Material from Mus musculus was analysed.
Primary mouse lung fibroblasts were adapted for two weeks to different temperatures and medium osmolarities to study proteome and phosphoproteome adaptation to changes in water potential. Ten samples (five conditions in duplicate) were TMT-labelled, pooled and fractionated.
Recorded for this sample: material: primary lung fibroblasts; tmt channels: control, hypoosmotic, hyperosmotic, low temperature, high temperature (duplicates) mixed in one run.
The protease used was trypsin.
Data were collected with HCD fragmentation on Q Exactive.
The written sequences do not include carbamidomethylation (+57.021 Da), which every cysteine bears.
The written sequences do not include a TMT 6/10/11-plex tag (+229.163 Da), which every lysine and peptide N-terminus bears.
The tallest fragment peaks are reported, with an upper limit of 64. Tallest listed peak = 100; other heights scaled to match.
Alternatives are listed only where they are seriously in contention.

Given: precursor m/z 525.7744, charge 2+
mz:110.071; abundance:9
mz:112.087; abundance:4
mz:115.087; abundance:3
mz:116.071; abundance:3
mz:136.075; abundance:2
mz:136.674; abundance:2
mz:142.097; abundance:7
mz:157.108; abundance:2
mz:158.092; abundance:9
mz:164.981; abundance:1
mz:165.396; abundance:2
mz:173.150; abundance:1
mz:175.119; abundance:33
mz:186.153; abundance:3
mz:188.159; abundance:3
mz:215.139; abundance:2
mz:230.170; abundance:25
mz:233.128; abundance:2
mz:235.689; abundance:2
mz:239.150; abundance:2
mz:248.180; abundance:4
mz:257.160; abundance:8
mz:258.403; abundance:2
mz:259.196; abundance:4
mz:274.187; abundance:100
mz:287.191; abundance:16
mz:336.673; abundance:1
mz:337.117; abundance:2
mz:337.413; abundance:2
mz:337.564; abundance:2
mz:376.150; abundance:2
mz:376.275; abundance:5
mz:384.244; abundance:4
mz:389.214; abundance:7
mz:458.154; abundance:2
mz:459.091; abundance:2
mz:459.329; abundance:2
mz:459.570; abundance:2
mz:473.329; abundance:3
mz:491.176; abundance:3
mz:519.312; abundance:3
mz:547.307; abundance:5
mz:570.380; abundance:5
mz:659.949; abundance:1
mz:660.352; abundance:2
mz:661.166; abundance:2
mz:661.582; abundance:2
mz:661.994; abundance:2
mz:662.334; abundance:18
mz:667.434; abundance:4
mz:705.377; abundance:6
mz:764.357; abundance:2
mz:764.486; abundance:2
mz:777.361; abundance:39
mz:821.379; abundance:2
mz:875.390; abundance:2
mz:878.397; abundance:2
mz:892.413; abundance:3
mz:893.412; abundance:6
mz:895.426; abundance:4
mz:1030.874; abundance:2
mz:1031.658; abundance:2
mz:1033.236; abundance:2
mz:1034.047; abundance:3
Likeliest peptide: GPYDDVR
Confidence: 0.99
Mods: only the fixed ones
Chemical formula: C43[13C]4H72N11[15N]O15
Error: -0.2 ppm
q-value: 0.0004
Protein's organism: Mus musculus
Measured neutral mass: 1049.534 Da
Stretches of unproven order: none
Identified fragments:
mz:110.071; abundance:9; assignment:?
mz:112.087; abundance:4; assignment:immonium R-NH3
mz:115.087; abundance:3; assignment:?
mz:116.071; abundance:3; assignment:?
mz:136.075; abundance:2; assignment:immonium Y
mz:136.674; abundance:2; assignment:?
mz:142.097; abundance:7; assignment:?
mz:157.108; abundance:2; assignment:y1-H2O
mz:158.092; abundance:9; assignment:y1-NH3
mz:164.981; abundance:1; assignment:?
mz:165.396; abundance:2; assignment:?
mz:173.150; abundance:1; assignment:?
mz:175.119; abundance:33; assignment:y1
mz:186.153; abundance:3; assignment:?
mz:188.159; abundance:3; assignment:?
mz:215.139; abundance:2; assignment:?
mz:230.170; abundance:25; assignment:cleaved tag
mz:233.128; abundance:2; assignment:?
mz:235.689; abundance:2; assignment:?
mz:239.150; abundance:2; assignment:?
mz:248.180; abundance:4; assignment:?
mz:257.160; abundance:8; assignment:y2-NH3
mz:258.403; abundance:2; assignment:?
mz:259.196; abundance:4; assignment:a1
mz:274.187; abundance:100; assignment:y2
mz:287.191; abundance:16; assignment:b1
mz:336.673; abundance:1; assignment:?
mz:337.117; abundance:2; assignment:?
mz:337.413; abundance:2; assignment:?
mz:337.564; abundance:2; assignment:?
mz:376.150; abundance:2; assignment:PYD internal
mz:376.275; abundance:5; assignment:?
mz:384.244; abundance:4; assignment:b2
mz:389.214; abundance:7; assignment:y3
mz:458.154; abundance:2; assignment:?
mz:459.091; abundance:2; assignment:?
mz:459.329; abundance:2; assignment:?
mz:459.570; abundance:2; assignment:?
mz:473.329; abundance:3; assignment:?
mz:491.176; abundance:3; assignment:PYDD internal
mz:519.312; abundance:3; assignment:a3
mz:547.307; abundance:5; assignment:b3
mz:570.380; abundance:5; assignment:?
mz:659.949; abundance:1; assignment:?
mz:660.352; abundance:2; assignment:?
mz:661.166; abundance:2; assignment:?
mz:661.582; abundance:2; assignment:?
mz:661.994; abundance:2; assignment:?
mz:662.334; abundance:18; assignment:b4
mz:667.434; abundance:4; assignment:?
mz:705.377; abundance:6; assignment:?
mz:764.357; abundance:2; assignment:y6
mz:764.486; abundance:2; assignment:?
mz:777.361; abundance:39; assignment:b5
mz:821.379; abundance:2; assignment:?
mz:875.390; abundance:2; assignment:?
mz:878.397; abundance:2; assignment:?
mz:892.413; abundance:3; assignment:?
mz:893.412; abundance:6; assignment:?
mz:895.426; abundance:4; assignment:?
mz:1030.874; abundance:2; assignment:?
mz:1031.658; abundance:2; assignment:?
mz:1033.236; abundance:2; assignment:?
mz:1034.047; abundance:3; assignment:?